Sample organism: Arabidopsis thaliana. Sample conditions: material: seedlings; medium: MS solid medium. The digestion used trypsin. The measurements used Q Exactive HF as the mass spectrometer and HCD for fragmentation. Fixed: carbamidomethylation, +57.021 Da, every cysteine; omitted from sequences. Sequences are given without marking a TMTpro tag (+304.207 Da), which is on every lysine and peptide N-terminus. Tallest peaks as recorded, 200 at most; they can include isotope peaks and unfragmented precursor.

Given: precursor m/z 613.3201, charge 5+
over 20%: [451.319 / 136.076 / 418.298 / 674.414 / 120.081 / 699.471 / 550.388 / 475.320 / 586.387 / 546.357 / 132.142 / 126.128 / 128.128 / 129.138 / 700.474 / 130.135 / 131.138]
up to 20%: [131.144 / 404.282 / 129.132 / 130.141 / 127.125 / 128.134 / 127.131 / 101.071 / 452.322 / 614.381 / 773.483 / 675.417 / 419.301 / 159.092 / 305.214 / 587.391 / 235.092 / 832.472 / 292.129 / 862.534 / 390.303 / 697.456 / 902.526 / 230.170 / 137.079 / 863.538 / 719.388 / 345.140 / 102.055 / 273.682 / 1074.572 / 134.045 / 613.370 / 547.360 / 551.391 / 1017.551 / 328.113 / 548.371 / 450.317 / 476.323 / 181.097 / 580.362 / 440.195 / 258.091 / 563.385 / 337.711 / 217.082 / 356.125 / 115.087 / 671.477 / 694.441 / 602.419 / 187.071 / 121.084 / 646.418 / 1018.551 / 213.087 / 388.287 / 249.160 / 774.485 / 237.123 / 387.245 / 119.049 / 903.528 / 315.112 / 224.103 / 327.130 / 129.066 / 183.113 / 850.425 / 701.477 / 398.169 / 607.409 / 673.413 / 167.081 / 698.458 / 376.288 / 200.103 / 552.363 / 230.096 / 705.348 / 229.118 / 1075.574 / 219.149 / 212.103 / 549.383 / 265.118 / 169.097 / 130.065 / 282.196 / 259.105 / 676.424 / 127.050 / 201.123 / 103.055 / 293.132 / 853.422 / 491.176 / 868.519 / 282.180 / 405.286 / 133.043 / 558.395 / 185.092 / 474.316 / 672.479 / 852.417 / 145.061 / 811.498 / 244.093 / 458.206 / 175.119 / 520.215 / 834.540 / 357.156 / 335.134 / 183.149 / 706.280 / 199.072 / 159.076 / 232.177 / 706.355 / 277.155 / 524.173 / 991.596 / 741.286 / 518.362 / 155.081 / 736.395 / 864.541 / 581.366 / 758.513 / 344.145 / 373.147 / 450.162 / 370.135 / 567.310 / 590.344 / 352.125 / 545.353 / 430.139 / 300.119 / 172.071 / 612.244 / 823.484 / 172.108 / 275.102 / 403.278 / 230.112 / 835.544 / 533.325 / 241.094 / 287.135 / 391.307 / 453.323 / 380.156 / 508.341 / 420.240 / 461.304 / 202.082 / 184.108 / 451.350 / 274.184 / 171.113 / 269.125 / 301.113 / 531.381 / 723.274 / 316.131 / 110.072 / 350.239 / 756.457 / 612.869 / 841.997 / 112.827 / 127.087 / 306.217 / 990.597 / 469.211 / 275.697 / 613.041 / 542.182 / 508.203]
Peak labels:
451.319 → y1
136.076 → Y immonium
674.414 → b4
120.081 → F immonium
550.388 → y2
475.320 → b2
546.357 → b3
132.142 → reporter
126.128 → reporter
128.128 → reporter
129.138 → reporter
130.135 → reporter
131.138 → reporter
131.144 → reporter
404.282 → b1
129.132 → reporter
130.141 → reporter
127.125 → reporter
128.134 → reporter
127.131 → reporter
101.071 → Q immonium
452.322 → y1 isotope
773.483 → b5
675.417 → b4 isotope
305.214 → cleaved tag
697.456 → y3
902.526 → b6
137.079 → Y immonium isotope
102.055 → E immonium
1074.572 → b8
547.360 → b3 isotope
551.391 → y2 isotope
1017.551 → b7
476.323 → b2 isotope
258.091 → internal-PC
187.071 → internal-GE
121.084 → F immonium isotope
646.418 → a4
1018.551 → b7 isotope
249.160 → internal-YI-CO
774.485 → b5 isotope
237.123 → internal-TY-CO
903.528 → b6 isotope
315.112 → internal-GPC
183.113 → internal-VT-H2O
698.458 → y3 isotope
376.288 → a1
200.103 → internal-AQ
230.096 → internal-PC-CO
229.118 → internal-VE
1075.574 → b8 isotope
265.118 → internal-TY
259.105 → internal-SGN
676.424 → b4 2nd isotope
127.050 → internal-GS-H2O
201.123 → internal-VT
868.519 → y5
405.286 → b1 isotope
133.043 → C(cam) immonium
145.061 → internal-GS
811.498 → y4
244.093 → internal-GEG
458.206 → internal-PCVT
357.156 → internal-PCV
159.076 → internal-GE-CO
277.155 → internal-YI
518.362 → a3
155.081 → internal-GP
344.145 → internal-VED
430.139 → internal-DGPC
172.071 → internal-GN
172.108 → internal-AQ-CO
241.094 → internal-SGN-H2O
453.323 → y1 2nd isotope
202.082 → internal-GGS
171.113 → internal-IG
301.113 → internal-GEGG
756.457 → b5-NH3
127.087 → internal-GP-CO
306.217 → cleaved tag isotope
275.697 → y2^2
Possible identities: {"VAAQVEDGPCVTYIGEGGSGNFVK": "near certain, 99%"}
Mods: only the fixed ones; Calculated mass: 3061.5676 Da; Precursor mass error: -1.1 ppm; Explained intensity: 62%; Cleavages seen: 13 of 23; Precursor neutral mass: 3061.564 Da